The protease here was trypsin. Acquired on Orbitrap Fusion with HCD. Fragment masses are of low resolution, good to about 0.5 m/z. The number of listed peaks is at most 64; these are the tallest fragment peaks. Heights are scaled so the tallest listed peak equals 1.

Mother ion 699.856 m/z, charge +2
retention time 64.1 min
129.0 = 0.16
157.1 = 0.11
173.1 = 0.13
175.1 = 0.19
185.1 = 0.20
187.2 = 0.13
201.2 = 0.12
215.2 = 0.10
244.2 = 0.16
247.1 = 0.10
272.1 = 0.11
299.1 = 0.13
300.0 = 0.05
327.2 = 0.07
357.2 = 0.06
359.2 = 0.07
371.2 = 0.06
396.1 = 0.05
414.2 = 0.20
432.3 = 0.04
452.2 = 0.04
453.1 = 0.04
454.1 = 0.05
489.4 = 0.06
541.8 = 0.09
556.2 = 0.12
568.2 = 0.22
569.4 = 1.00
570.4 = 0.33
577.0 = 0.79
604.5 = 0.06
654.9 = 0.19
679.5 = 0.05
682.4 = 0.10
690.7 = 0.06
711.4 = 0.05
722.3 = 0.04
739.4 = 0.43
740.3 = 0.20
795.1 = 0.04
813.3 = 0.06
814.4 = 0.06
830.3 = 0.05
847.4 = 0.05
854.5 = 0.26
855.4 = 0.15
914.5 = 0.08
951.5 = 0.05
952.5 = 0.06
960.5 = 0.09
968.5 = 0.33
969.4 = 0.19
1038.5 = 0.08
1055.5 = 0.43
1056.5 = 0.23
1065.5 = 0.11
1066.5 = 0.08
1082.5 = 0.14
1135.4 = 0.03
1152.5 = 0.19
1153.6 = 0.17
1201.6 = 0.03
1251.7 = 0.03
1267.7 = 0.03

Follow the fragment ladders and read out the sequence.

Precursor neutral mass is 1397.697 Da (m/z 699.856, charge state 2+).

y fragments, read from the C-terminus, starting with one water and one proton (19.018):
y1 175.1: +156.1 = R
y3 359.2: +184.1 = a gap that fits A + L/I, or P + S (order open)
y5 569.4: +210.2 = a gap that fits L/I + P (order open)
y6 682.4: +113.0 = L/I
y7 739.4: +57.0 = G
y8 854.5: +115.1 = D
y9 968.5: +114.0 = N
y10 1055.5: +87.0 = S
y11 1152.5: +97.0 = P
y12 1267.7: +115.2 = D
Remaining mass between the last y ion and MH+: 131.0 = M

In the b series, reading runs from the N-terminus and begins at a proton (1.007):
b2 247.1: +246.1 = a gap that fits D + M, or F + V, or M(+15.99) + V (order open)
b? 830.3: +583.2 = unidentified residues

From these steps alone: MDPSNDGL[210.2][184.1]R. Any L could be I.

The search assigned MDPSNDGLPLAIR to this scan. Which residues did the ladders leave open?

210.2 = PL (calculated 210.137)
184.1 = AI (calculated 184.121)
Total: 1397.697 Da calculated, 1397.697 Da from the precursor.

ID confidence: confident
Ion assignments: y1-H2O+ = 157.1 | y1+ = 175.1 | b2+ = 247.1 | y3+ = 359.2 | y5+ = 569.4 | y5+ iso1 = 570.4 | y11++ = 577.0 | y6+ = 682.4 | y7-NH3+ = 722.3 | y7+ = 739.4 | y7+ iso1 = 740.3 | b8-NH3+ = 813.3 | b8+ = 830.3 | y8+ = 854.5 | y8+ iso1 = 855.4 | y9-NH3+ = 951.5 | y9+ = 968.5 | y9+ iso1 = 969.4 | y10-NH3+ = 1038.5 | y10+ = 1055.5 | y10+ iso1 = 1056.5 | y11+ = 1152.5 | y11+ iso1 = 1153.6 | y12+ = 1267.7